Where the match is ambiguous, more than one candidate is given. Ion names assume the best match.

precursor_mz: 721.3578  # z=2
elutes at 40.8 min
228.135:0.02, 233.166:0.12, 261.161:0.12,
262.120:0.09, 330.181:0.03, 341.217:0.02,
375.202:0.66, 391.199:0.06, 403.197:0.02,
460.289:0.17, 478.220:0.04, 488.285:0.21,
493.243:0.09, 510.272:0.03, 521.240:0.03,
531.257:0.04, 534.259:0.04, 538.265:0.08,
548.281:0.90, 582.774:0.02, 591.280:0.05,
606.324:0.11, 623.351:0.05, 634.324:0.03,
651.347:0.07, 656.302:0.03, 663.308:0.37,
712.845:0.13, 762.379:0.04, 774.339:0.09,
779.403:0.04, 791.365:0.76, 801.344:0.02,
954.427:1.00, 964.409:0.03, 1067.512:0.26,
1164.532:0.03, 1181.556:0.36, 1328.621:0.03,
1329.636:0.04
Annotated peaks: 548.281: y4, 663.308: y5 +D, 791.365: y6 +Q, 954.427: y7 +Y, 1067.512: y8 +L, 534.259: y8²⁺, 1181.556: y9 +N, 591.280: y9²⁺, 1328.621: y10 +F, 261.161: b2 +IF, 375.202: b3 +N, 488.285: b4 +L, 651.347: b5 +Y, 779.403: b6 +Q, 531.257: y4-NH3, 774.339: y6-NH3, 1164.532: y9-NH3, 656.302: y10-NH3²⁺, 634.324: b5-NH3, 762.379: b6-NH3, 233.166: a2, 460.289: a4, 623.351: a5, 712.845: parent-NH3²⁺, 228.135: int NL, 262.120: int FN, 391.199: int NLY, 538.265: int FNLY, 1329.636: y10+i
Proposed sequence: IFNLYQDPFER
Confidence: 0.99
Other possibilities: -
Mods: none; Formula: C68H96N16O19; Monoisotopic mass: 1440.7038 Da; Precursor error: -1.9 ppm; Intensity explained: 93%; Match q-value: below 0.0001; Residues whose order the peaks leave open: P8-R11

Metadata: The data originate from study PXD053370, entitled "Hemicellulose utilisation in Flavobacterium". Organism of origin: Flavobacterium sp. F52. Conditions of this sample: material: whole cells; medium: minimal A medium with glucose. Proteins were cut into peptides with trypsin. Tandem mass spectra were obtained on Orbitrap Fusion.